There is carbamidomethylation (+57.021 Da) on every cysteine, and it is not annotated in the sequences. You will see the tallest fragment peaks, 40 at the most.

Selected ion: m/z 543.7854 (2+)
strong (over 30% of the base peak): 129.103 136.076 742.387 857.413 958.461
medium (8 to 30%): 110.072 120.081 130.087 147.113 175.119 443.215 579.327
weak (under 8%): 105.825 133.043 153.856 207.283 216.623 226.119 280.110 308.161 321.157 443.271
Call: KTDYAAVYR (0.99)
Formula: C49H75N13O15
Explained intensity: 52%
Bond coverage: 5 of 8
Measured neutral mass: 1085.556 Da
Order not shown by the fragments: A5-Y8
Fragment assignments:
- Imm-Y, 136.076
- y1+, 175.119
- y2-NH3+, 321.157
- y5+, 579.327
- y6+, 742.387
- y7+, 857.413
- y8+, 958.461

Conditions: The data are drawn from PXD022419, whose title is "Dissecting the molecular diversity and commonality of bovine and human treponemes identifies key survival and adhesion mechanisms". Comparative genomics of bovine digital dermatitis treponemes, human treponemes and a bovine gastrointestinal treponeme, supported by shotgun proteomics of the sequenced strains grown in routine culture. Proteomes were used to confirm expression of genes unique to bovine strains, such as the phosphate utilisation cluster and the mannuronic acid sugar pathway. Sample conditions: material: cell pellet. Digestion of the proteins employed trypsin. The mass spectrometer used for acquisition was Q Exactive.